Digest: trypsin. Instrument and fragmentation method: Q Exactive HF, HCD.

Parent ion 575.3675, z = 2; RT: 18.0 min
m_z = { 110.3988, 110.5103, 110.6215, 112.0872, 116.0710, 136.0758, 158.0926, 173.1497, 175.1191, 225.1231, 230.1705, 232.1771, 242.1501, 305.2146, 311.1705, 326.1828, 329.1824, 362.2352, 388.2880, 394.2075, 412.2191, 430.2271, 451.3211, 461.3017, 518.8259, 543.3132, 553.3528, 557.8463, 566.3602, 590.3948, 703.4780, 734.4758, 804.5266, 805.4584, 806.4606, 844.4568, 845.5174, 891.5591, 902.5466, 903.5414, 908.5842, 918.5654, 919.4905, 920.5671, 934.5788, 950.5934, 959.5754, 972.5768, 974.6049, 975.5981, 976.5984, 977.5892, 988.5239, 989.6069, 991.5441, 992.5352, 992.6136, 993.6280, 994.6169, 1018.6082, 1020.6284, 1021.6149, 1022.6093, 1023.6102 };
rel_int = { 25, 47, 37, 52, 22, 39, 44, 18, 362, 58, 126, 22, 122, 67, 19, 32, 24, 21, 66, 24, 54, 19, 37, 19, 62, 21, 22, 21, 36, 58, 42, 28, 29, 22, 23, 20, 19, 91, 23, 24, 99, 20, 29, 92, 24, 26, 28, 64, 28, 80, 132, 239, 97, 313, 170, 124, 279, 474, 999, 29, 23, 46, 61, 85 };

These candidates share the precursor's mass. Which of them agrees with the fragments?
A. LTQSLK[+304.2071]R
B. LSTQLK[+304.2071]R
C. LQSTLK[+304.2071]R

C, namely LQSTLK[+304.2071]R. Per candidate, the matched b and y ions number 5 for A, 5 for B and 7 for C.

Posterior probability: 99%
Peak annotations: {"175.1191": "y1", "242.1501": "b2", "908.5842": "y5", "891.5591": "y5-17", "305.2146": "intact tag", "518.8259": "y6(2+)", "225.1231": "b2-17", "590.3948": "y2-17", "412.2191": "b4-18", "112.0872": "imm R-17", "158.0926": "y1-17", "703.4780": "y3-17", "566.3602": "prec-18(2+)", "804.5266": "y4-17", "734.4758": "internal STLK[+304.2071]", "329.1824": "b3", "543.3132": "b5", "311.1705": "b3-18", "430.2271": "b4"}